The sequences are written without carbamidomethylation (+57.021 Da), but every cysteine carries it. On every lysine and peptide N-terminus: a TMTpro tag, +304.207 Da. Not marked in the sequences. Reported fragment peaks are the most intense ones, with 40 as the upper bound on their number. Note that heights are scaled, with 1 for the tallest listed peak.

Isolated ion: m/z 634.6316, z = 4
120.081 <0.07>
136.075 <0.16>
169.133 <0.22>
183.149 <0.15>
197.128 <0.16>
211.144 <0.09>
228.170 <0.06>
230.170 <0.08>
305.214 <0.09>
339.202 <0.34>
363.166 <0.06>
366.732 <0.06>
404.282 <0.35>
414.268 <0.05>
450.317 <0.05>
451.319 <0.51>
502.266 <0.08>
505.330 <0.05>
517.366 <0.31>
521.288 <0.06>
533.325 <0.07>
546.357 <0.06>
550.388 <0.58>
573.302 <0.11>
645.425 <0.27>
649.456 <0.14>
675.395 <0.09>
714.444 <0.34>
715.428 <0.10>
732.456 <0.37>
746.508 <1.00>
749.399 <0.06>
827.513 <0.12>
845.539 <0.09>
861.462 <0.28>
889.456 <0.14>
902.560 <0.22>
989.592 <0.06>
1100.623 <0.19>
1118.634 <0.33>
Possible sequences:
#1 VLQSLGSEPIQYAVPVVK | confident
PTMs: only the fixed ones
Formula: C105[13C]14H197N23[15N]4O32
Calculated monoisotopic mass: 2534.4969 Da
Mass error: +0.2 ppm
Backbone bonds with an ion: 12 of 17
Neutral mass: 2534.497 Da
Stretches of unproven order: P9-V14
Peak annotations: 136.075: imm. Y | 169.133: internal VP-CO | 183.149: internal PI-CO | 197.128: internal VP | 211.144: internal PI | 305.214: whole tag | 339.202: internal PIQ | 363.166: internal QYA | 404.282: b1 | 451.319: y1 | 502.266: internal PIQY | 517.366: b2 | 550.388: y2 | 573.302: internal PIQYA | 645.425: b3 | 649.456: y3 | 714.444: b4-H2O | 715.428: b4-NH3 | 732.456: b4 | 746.508: y4 | 845.539: b5 | 902.560: b6 | 989.592: b7 | 1100.623: b8-H2O | 1118.634: b8

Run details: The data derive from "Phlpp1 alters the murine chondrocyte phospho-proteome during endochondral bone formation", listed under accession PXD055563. Organism: Mus musculus. Sample conditions: material: chondrocytes; extract: total protein (unenriched); fraction: 04. Cleaved with trypsin. The spectra were recorded on Orbitrap Fusion Lumos.